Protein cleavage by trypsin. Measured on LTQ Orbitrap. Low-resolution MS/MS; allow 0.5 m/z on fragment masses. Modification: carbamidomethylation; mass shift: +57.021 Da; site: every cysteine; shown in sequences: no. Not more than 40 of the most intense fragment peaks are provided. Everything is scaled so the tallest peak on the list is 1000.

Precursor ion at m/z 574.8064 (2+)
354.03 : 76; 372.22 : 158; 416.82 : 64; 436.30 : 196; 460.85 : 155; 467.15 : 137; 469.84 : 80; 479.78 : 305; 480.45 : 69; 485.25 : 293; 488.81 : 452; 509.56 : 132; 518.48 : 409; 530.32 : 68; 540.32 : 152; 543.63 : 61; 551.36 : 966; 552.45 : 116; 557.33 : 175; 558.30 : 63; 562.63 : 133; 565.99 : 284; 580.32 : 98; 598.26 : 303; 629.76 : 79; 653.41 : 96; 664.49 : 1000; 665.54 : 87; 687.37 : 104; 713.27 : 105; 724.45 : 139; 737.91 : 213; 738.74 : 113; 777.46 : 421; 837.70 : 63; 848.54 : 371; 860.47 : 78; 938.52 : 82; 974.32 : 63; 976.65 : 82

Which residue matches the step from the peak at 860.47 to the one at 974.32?
The gap comes to 113.85. The residue that fits is asparagine (N), residue mass 114.04.

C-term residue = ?
Arginine, i.e. R.

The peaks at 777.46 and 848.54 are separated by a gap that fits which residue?
gap=71.08; residue=alanine (A); residue mass=71.04

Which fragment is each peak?
354.03 = b(4)-H2O; 372.22 = b(4); 436.30 = y(3); 467.15 = b(5)-H2O; 485.25 = b(5); 488.81 = y(8)^2; 551.36 = y(4); 552.45 = y(4) 13C; 565.99 = parent-H2O^2; 580.32 = b(6)-H2O; 598.26 = b(6); 664.49 = y(5); 665.54 = y(5) 13C; 713.27 = b(7); 777.46 = y(6); 848.54 = y(7); 860.47 = b(8); 974.32 = b(9); 976.65 = y(8)

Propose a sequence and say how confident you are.
TAQALLDFNR
Assignment confidence: high, 99%

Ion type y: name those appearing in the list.
y3, y4, y5, y6, y7 and y8.

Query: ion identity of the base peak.
At m/z 664.49 the ion is y(5), which denotes the last 5 residues (LDFNR), charge 1+.

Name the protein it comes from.
Acetyl-CoA carboxylase 1 (ACC1, Q8S6N5), residues 1952 to 1961; it is shared, with other genes numbering 1.